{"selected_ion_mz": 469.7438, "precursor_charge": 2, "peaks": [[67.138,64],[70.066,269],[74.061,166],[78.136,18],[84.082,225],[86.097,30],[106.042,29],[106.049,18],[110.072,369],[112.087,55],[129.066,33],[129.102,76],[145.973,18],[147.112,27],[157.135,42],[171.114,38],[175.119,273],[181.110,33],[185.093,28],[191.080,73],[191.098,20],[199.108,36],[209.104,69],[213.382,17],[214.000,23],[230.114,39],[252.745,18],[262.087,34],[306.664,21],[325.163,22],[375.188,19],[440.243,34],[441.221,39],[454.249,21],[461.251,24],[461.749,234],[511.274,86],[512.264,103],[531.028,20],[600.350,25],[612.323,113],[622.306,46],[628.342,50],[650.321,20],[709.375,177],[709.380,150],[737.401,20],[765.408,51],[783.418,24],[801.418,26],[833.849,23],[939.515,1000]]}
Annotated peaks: [(175.119, "y1 +R"), (454.249, "y4 +AAH"), (511.274, "y5 +G"), (612.323, "y6 +T"), (306.664, "y6(2+)"), (709.375, "y7 +P"), (129.066, "b2 +GA"), (230.114, "b3 +T"), (70.066, "P immonium"), (74.061, "T immonium"), (110.072, "H immonium"), (112.087, "R-17 immonium")]
Top candidate: GATPTGAAHR
Estimated probability: 0.99
Modified residues: none
Elemental formula: C38H63N15O13
Mass error: +0.1 ppm
Intensity explained: 36%
Taxon: Streptomyces rimosus
Measured neutral mass: 937.473 Da
Order not fixed by the main ion series: G1-A2, A7-H9

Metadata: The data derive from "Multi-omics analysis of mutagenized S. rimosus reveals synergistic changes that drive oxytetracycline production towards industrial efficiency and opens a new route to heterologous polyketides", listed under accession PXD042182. The material is from Streptomyces rimosus subsp. rimosus. Sample conditions: material: cells. Peptides were produced with trypsin as the protease. Instrument | Q Exactive HF. Multiply charged fragments may be listed at their singly charged m/z, since the data were charge-deconvoluted.